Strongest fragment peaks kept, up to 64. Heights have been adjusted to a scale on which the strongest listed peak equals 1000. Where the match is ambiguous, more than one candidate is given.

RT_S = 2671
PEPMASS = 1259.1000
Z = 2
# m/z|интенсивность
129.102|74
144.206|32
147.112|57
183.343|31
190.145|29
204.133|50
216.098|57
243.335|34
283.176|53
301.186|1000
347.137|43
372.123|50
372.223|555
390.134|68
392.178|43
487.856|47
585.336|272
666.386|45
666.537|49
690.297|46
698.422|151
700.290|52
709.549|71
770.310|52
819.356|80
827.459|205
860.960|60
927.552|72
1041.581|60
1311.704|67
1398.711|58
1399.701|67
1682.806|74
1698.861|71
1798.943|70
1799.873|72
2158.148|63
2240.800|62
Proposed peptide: EEMSQLTGQNSGDVNVEINVAPGK at M+1 0.55; EEMSQLTGQN(deam)SGDVNVEINVAPGK 0.20; EEMSQLTGQ(deam)NSGDVNVEINVAPGK 0.10; EEMSQLTGQNSGDVN(deam)VEINVAPGK 0.05
From protein: Keratin, type I cytoskeletal 9 (KRT9, P35527)
Location: 294-317
Species: Homo sapiens
Measured neutral mass: 2516.185 Da (M+1 peak)
What each peak is under the best match: y1 at 147.112, y2 at 204.133, y3 at 301.186, y4 at 372.223, y6 at 585.336, y7 at 698.422, y8 at 827.459, y13 at 1311.704, y14 at 1398.711, b3 at 390.134, b7 at 819.356, y1-H2O at 129.102, y3-H2O at 283.176, b3-H2O at 372.123, b6-H2O at 700.290, internal-SQ at 216.098, internal-MSQ at 347.137

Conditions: Sample source (organism): Homo sapiens. Protein digestion was performed with trypsin. Method used for fragmentation: HCD.